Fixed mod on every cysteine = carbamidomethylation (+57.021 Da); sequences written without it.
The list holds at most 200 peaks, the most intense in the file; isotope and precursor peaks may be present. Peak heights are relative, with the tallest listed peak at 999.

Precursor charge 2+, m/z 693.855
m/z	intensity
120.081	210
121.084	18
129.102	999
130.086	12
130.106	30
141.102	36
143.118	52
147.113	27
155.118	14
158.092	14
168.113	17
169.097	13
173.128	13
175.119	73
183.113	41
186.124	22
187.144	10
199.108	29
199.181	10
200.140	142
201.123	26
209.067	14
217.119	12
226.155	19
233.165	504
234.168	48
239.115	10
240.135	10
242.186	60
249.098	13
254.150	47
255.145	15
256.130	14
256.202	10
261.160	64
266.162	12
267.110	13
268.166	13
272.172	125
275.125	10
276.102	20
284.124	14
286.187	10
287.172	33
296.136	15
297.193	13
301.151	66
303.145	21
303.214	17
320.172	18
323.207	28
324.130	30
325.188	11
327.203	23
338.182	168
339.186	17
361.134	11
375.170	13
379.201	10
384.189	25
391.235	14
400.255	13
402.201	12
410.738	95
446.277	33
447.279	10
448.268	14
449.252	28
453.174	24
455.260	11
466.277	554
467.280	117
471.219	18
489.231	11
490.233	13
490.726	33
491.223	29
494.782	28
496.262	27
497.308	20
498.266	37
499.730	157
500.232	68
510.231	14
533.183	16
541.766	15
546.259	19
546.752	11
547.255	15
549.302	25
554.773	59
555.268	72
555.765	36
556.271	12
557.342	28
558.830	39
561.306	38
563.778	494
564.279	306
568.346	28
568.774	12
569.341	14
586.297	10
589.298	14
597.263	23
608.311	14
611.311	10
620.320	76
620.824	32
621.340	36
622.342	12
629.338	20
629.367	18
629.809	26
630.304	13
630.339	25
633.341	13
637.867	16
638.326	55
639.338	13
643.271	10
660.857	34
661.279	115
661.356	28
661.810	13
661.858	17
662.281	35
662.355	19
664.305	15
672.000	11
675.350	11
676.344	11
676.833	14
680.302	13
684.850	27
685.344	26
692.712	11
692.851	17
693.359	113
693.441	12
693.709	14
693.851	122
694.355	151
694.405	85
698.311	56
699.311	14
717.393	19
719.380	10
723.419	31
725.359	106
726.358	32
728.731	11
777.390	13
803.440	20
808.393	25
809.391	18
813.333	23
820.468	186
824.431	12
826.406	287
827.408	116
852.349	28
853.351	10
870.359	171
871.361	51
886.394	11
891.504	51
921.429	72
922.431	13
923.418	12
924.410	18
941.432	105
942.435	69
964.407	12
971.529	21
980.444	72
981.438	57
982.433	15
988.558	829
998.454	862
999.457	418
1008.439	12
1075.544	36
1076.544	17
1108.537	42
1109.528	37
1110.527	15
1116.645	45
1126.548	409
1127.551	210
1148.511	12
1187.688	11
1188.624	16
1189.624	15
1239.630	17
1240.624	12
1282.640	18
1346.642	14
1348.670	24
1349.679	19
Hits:
1) FIKGDTSGDYRK | 0.99
Modifications: none | Monoisotopic mass: 1385.6939 Da | Taxon: Homo sapiens | Observed mass: 1385.695 Da | Order not fixed by the main ion series: G8-D9
Ion assignments:
m/z 120.081: imm. F
m/z 121.084: imm. F M+1
m/z 129.102: y1-H2O
m/z 130.086: y1-NH3
m/z 130.106: y1-H2O M+1
m/z 147.113: y1
m/z 186.124: internal-KG
m/z 233.165: a2
m/z 234.168: a2 M+1
m/z 242.186: internal-IK
m/z 261.160: b2
m/z 286.187: y2-NH3
m/z 301.151: internal-KGD
m/z 303.214: y2
m/z 320.172: internal-YR
m/z 361.134: internal-GDTS
m/z 402.201: internal-KGDT
m/z 446.277: b4
m/z 447.279: b4 M+1
m/z 448.268: y3-H2O
m/z 449.252: y3-NH3
m/z 466.277: y3
m/z 467.280: y3 M+1
m/z 471.219: y8++
m/z 490.726: y9-H2O++
m/z 491.223: y9-H2O++ M+1
m/z 499.730: y9++
m/z 500.232: y9++ M+1
m/z 554.773: y10-H2O++
m/z 555.268: y10-NH3++
m/z 555.765: y10-NH3++ M+1
m/z 556.271: y10-NH3++ M+2
m/z 561.306: b5
m/z 563.778: y10++
m/z 564.279: y10++ M+1
m/z 611.311: y11-H2O++
m/z 620.320: y11++
m/z 620.824: y11++ M+1
m/z 638.326: y5
m/z 684.850: precursor-H2O++
m/z 693.851: precursor++
m/z 694.355: precursor++ M+1
m/z 725.359: y6
m/z 726.358: y6 M+1
m/z 808.393: y7-H2O
m/z 809.391: y7-H2O M+1
m/z 826.406: y7
m/z 827.408: y7 M+1
m/z 921.429: b9
m/z 922.431: b9 M+1
m/z 923.418: y8-H2O
m/z 924.410: y8-NH3
m/z 941.432: y8
m/z 942.435: y8 M+1
m/z 980.444: y9-H2O
m/z 998.454: y9
m/z 999.457: y9 M+1
m/z 1108.537: y10-H2O
m/z 1126.548: y10
m/z 1127.551: y10 M+1
m/z 1239.630: y11
m/z 1240.624: y11 M+1

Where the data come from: The sample originates from Homo sapiens. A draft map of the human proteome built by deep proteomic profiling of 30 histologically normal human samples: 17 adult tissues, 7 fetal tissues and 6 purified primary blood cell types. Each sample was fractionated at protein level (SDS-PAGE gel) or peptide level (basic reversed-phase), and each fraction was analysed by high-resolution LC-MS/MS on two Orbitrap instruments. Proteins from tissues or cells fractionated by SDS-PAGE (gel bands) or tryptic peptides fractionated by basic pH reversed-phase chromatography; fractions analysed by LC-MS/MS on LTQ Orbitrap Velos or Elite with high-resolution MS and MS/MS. Sample details: clinical group: histologically normal; time: adult; material: natural killer cells; extract: basic reversed-phase peptide fractionation; method: basic reversed-phase fractionation, LTQ Orbitrap Elite; fraction: 14. Fragmentation | HCD.